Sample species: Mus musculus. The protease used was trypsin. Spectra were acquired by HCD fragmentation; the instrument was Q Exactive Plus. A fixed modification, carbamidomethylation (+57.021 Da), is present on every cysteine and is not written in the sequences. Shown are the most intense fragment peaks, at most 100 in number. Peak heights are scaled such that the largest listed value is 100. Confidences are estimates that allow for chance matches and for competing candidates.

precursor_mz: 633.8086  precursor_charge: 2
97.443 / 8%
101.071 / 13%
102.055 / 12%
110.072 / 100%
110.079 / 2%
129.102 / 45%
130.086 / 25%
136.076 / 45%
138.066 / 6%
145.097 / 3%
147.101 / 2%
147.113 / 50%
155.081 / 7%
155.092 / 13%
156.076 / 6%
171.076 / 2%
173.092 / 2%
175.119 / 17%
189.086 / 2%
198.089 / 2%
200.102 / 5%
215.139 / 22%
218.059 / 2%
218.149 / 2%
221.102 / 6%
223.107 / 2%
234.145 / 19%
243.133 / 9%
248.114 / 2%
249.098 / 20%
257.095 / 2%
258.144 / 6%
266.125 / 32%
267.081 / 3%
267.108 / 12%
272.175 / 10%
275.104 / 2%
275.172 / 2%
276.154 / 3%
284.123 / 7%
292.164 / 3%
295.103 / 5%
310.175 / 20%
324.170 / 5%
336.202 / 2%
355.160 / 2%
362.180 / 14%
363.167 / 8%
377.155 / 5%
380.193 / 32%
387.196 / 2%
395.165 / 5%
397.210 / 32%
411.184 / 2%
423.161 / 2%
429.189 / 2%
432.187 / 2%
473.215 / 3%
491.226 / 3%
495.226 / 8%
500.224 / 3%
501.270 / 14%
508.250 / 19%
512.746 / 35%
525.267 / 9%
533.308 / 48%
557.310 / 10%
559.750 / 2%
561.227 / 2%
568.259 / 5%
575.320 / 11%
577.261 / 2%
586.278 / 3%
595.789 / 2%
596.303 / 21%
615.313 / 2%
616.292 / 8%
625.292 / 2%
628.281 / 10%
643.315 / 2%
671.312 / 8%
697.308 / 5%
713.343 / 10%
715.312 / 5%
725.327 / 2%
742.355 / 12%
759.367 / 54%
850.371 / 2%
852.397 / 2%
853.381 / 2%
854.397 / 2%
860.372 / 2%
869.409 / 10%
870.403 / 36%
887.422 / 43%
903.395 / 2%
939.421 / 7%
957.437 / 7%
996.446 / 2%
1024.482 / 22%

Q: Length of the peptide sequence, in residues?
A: The peptide is 10 residues long.

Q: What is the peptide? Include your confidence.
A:
1. LEHQYAQSYK (confidence 99%)

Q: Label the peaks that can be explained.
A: 147.11 y1, 310.18 y2, 397.21 y3, 525.27 y4, 596.30 y5, 759.37 y6, 887.42 y7, 1024.48 y8, 512.75 y8^2, 577.26 y9^2, 243.13 b2, 380.19 b3, 508.25 b4, 671.31 b5, 742.36 b6, 870.40 b7, 957.44 b8, 129.10 y1-H2O, 130.09 y1-NH3, 292.16 y2-H2O, 869.41 y7-H2O, 568.26 y9-H2O^2, 362.18 b3-H2O, 491.23 b4-NH3, 725.33 b6-NH3, 363.17 b6-NH3^2, 852.40 b7-H2O, 853.38 b7-NH3, 939.42 b8-H2O, 215.14 a2, 643.32 a5, 625.29 p-NH3^2, 200.10 internal AQ, 249.10 internal EH-H2O, 266.13 internal HQ, 267.11 internal EH, 377.16 internal EHQ-H2O, 395.17 internal EHQ, 429.19 internal HQY, 500.22 internal HQYA, 101.07 immonium Q, 102.06 immonium E, 110.07 immonium H, 136.08 immonium Y

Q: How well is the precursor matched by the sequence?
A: The error is -1.1 ppm, given a calculated m/z of 633.8093.

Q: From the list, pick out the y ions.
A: y1, y2, y3, y4, y5, y6, y7, y8 and y9.